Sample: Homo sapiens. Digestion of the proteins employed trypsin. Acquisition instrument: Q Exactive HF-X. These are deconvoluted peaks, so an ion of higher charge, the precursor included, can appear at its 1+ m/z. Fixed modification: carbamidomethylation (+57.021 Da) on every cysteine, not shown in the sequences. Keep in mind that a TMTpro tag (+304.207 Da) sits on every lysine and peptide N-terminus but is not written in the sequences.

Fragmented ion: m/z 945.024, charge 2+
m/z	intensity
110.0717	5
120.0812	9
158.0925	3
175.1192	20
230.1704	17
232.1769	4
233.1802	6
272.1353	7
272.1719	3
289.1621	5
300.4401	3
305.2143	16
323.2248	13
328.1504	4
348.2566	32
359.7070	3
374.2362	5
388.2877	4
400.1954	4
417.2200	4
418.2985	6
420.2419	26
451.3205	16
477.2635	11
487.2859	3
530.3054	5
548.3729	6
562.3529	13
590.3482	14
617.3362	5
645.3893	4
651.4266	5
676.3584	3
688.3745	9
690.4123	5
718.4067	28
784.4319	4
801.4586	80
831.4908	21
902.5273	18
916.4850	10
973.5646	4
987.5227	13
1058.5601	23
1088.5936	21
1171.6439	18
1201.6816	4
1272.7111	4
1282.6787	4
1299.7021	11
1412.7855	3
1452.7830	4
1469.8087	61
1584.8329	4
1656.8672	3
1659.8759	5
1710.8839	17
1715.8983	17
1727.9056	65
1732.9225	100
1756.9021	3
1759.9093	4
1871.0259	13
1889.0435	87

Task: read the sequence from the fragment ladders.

Since the precursor at m/z 945.024 has charge 2+, its neutral mass is 1888.033 Da.

Reading the y ions from the C-terminus, with water plus a proton (19.018) as the start:
y1 175.1192: +156.1014 = R
y2 289.1621: +114.0429 = N
y3 417.2200: +128.0579 = Q
y4 530.3054: +113.0854 = L/I
y5 617.3362: +87.0308 = S
y6 688.3745: +71.0383 = A
y7 801.4586: +113.0841 = L/I
y8 916.4850: +115.0264 = D
y9 987.5227: +71.0377 = A
y10 1058.5601: +71.0374 = A
y11 1171.6439: +113.0838 = L/I
y12 1299.7021: +128.0582 = Q
y13 1412.7855: +113.0834 = L/I
y14 1469.8087: +57.0232 = G
Remaining mass between the last y ion and MH+: 419.23 = D with the terminal +304.21

The b series goes from the N-terminus, and its starting value is a proton (1.007):
b1 420.2419: +419.2346 = D with the terminal +304.21
b2 477.2635: +57.0216 = G
b3 590.3482: +113.0847 = L/I
b4 718.4067: +128.0585 = Q
b5 831.4908: +113.0841 = L/I
b6 902.5273: +71.0365 = A
b7 973.5646: +71.0373 = A
b8 1088.5936: +115.0290 = D
b9 1201.6816: +113.0880 = L/I
b10 1272.7111: +71.0295 = A

The sequence assigned to this spectrum is DGLQLAADIASLQNR, and its computed mass is 1888.034 Da. Caveat: nothing in these steps tells L from I.

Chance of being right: 0.99
Peak assignments:
y1	175.12
y2	289.16
y3	417.22
y4	530.31
y5	617.34
y6	688.37
y7	801.46
y8	916.49
y9	987.52
y10	1058.56
y11	1171.64
y12	1299.70
y13	1412.79
y14	1469.81
b1	420.24
b2	477.26
b3	590.35
b4	718.41
b5	831.49
b6	902.53
b7	973.56
b8	1088.59
b9	1201.68
b10	1272.71
y1-17	158.09
y2-17	272.14
y3-17	400.20
y7-17	784.43
y12-17	1282.68
y14-17	1452.78
a3	562.35
a4	690.41
precursor	1889.04
intact tag	305.21